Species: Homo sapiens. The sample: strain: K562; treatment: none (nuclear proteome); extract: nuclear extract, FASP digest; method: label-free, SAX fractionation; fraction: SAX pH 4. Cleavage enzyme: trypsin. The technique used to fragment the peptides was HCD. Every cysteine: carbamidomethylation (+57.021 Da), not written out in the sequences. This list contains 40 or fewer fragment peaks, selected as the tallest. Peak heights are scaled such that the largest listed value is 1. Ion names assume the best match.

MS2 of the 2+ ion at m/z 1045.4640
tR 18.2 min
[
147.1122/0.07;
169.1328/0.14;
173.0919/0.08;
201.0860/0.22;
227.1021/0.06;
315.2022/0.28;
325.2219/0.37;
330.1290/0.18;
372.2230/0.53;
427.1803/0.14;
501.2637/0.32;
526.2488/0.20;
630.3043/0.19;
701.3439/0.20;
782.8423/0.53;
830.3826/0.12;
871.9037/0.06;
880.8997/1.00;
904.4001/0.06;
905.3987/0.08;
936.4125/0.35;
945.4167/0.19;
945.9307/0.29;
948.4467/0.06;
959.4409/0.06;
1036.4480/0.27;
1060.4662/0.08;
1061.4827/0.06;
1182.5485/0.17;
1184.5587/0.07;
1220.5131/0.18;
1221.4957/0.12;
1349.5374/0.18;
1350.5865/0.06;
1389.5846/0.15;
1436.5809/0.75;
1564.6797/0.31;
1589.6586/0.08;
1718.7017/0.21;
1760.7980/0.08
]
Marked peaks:
- y1, 147.1122
- y3, 315.2022
- y4, 372.2230
- y5, 501.2637
- y6, 630.3043
- y7, 701.3439
- y8, 830.3826
- y10, 1060.4662
- y11, 1220.5131
- y12, 1349.5374
- y13, 1436.5809
- y14, 1564.6797
- y14^2, 782.8423
- y16, 1760.7980
- y16^2, 880.8997
- y17^2, 945.4167
- b2, 201.0860
- b3, 330.1290
- b4, 427.1803
- b5, 526.2488
- b12, 1389.5846
- b14, 1589.6586
- b15, 1718.7017
- y16-H2O^2, 871.9037
- y17-H2O^2, 936.4125
- a2, 173.0919
- p-H2O^2, 1036.4480
- internal EP, 227.1021
- internal PVK, 325.2219
Sequences that fit:
1. AEEPVKSECTEEAEEGPAK, very strong, 99%
Calculated monoisotopic mass: 2088.9157 Da; Observed mass: 2088.913 Da